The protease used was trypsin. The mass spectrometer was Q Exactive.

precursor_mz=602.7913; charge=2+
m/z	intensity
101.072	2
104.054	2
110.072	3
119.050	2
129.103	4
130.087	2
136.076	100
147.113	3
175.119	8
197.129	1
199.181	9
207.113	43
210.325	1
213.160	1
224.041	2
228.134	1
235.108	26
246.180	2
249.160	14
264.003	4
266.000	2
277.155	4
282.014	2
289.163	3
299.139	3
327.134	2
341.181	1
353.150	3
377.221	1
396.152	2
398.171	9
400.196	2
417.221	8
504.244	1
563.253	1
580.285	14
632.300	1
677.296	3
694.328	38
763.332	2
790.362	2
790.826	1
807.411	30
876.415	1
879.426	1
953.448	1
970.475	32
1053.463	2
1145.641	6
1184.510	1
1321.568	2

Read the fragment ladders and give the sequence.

The neutral mass is 1203.568 Da for the 2+ precursor at m/z 602.7913.

Take water plus a proton (19.018) as the start and read the y series from the C-terminus:
y1 175.119: +156.101 = R
y2 289.163: +114.044 = N
y3 417.221: +128.058 = Q
y4 580.285: +163.064 = Y
y5 694.328: +114.043 = N
y6 807.411: +113.083 = L/I
y7 970.475: +163.064 = Y
Last y ion to whole peptide (MH+): 234.10 = a gap that fits A + Y, or F + S, or H + P (order open)

Start at 1.007 (a proton) and follow the b series from the N-terminus:
b2 235.108: +234.101 = a gap that fits A + Y, or F + S, or H + P (order open)
b3 398.171: +163.063 = Y

That gives <234.101>YLNYQNR; these steps do not settle the rest. Leu and Ile weigh the same, so both are written L.

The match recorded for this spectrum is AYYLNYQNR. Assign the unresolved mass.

234.101 Da is AY, whose residues add up to 234.100.
Its calculated mass is 1203.567 Da, and the precursor gives 1203.568.

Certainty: almost certain
Marked peaks:
imm. Q 101.072
imm. Y 136.076
y1 175.119
a2 207.113
internal-LN 228.134
b2 235.108
internal-YL-28 249.160
internal-YL 277.155
y2 289.163
internal-YY-28 299.139
internal-YY 327.134
b3 398.171
y3-17 400.196
y3 417.221
y4-17 563.253
y4 580.285
y5-17 677.296
y5 694.328
y6 807.411
y7-17 953.448
y7 970.475